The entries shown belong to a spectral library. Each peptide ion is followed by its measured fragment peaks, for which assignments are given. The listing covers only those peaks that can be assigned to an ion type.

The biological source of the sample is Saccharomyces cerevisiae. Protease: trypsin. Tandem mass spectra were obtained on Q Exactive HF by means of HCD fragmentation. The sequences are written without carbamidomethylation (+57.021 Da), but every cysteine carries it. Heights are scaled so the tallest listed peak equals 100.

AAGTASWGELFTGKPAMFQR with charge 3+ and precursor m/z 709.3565
159.076 12 internal-GT
159.092 20 imm. W
169.098 7 internal-PA
175.119 13 y1
186.123 13 internal-GK
187.071 6 internal-GE
200.102 14 b3
212.102 20 internal-AGT-H2O
230.113 7 internal-AGT
246.123 6 internal-SW-CO
249.124 5 internal-FT
274.118 11 internal-SW
283.139 16 b4-H2O
287.171 6 internal-TGK
300.155 12 internal-GEL
301.151 9 b4
303.175 5 y2
331.138 5 internal-SWG
354.175 10 b5-H2O
373.148 8 internal-WGE
581.290 5 y4
652.326 5 y5
712.865 6 y12²⁺
732.348 10 y6-NH3
741.389 18 y13²⁺
749.374 100 y6
834.421 6 y14²⁺
877.466 9 y7
877.933 9 y15²⁺
913.451 6 y16²⁺
934.490 39 y8
1035.537 44 y9
1165.566 5 y10-NH3
1182.600 38 y10
1295.697 18 y11
1481.740 13 y13
Match probability: 99%

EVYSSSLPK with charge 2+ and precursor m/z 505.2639
70.066 17 imm. P
72.081 22 imm. V
84.045 9 imm. E-H2O
84.081 22 imm. K-NH3
86.097 34 imm. L/I
102.055 8 a1
129.102 23 y1-H2O
130.087 6 y1-NH3
136.076 100 imm. Y
147.112 13 y1
201.123 50 a2
211.108 6 b2-H2O
223.108 8 internal-YS-CO
226.155 9 y2-H2O
229.118 5 b2
233.092 3 internal-YS-H2O
244.165 63 y2
251.103 3 internal-YS
357.252 4 y3
444.281 4 y4
531.310 10 y5
618.344 22 y6
781.403 13 y7
Match probability: 99%